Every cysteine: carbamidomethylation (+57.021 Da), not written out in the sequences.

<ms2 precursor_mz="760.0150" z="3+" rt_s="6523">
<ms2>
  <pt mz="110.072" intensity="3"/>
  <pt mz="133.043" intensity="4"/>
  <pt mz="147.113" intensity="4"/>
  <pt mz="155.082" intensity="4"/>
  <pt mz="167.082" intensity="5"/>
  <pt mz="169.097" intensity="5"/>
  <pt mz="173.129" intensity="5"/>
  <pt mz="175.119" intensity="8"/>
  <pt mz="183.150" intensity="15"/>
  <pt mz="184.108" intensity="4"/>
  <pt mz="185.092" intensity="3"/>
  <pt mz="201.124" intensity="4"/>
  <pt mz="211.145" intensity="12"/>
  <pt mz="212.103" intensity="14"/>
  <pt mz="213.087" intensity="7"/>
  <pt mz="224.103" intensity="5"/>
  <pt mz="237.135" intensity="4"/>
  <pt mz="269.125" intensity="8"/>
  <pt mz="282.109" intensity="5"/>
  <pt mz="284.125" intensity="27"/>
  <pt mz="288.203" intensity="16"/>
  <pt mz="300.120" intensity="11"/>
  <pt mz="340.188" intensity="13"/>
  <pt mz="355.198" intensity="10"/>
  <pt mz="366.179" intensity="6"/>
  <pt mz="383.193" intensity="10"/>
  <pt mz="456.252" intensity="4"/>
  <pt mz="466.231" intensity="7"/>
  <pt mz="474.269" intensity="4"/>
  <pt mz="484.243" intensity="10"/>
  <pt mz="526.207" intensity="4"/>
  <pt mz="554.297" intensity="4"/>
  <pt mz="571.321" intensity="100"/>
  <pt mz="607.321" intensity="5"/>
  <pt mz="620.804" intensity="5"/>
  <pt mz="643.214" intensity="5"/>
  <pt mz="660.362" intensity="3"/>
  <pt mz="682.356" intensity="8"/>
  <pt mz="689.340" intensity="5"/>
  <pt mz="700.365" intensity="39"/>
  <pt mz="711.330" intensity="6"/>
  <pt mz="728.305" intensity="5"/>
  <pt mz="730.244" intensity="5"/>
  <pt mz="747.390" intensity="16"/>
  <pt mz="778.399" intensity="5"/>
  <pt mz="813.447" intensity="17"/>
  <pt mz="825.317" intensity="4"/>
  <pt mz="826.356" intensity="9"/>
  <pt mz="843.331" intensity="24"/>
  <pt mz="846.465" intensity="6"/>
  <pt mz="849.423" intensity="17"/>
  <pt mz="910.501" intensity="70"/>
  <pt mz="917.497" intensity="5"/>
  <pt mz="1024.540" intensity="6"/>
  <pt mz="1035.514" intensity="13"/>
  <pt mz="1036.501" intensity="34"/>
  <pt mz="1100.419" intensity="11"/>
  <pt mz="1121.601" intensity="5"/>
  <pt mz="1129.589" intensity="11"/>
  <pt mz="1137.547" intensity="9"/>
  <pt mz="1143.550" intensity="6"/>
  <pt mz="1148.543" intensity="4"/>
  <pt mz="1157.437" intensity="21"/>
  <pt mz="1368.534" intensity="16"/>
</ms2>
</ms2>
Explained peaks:
y5	571.321
y8	910.501
y6	700.365
internal EPG	284.125
b7	843.331
b10	1157.437
y7	813.447
b12	1368.534
y2	288.203
internal PL-CO	183.150
internal PN	212.103
internal PLE	340.188
internal PL	211.145
b9	1100.419
internal GPN	269.125
y6-H2O	682.356
y1	175.119
internal DP	213.087
y9	1024.540
internal GPNP	366.179
b6	728.305
a2	173.129
y10	1121.601
b2	201.124
internal PCGPN	526.207
y4	474.269
internal GP	155.082
immonium C(cam)	133.043
y5-NH3	554.297
internal PN-CO	184.108
b7-H2O	825.317
y4-H2O	456.252
internal DP-CO	185.092
immonium H	110.072
Hits: {"LSCTEHDPCGPNPLEPGEIR": "99%"}
Modifications: only the fixed ones
Formula: C94H148N28O34S2
Bond coverage: 13 of 19
Protein match: Histone-lysine N-methyltransferase, H3 lysine-36 specific (NSD1, Q96L73)
Species: Homo sapiens
Measured neutral mass: 2277.023 Da
Order not shown by the fragments: L1-S2, C3-H6, P8-C9, G17-E18

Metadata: This one is from Homo sapiens. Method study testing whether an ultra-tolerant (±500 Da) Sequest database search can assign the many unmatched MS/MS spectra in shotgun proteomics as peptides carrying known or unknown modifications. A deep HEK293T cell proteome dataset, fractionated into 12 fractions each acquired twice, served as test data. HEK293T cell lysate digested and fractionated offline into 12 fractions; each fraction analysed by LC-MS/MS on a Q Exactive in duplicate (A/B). Conditions of this sample: strain: HEK293T; material: cells; method: Q Exactive, data-dependent MS/MS. The protease used was trypsin. The method of fragmentation was HCD.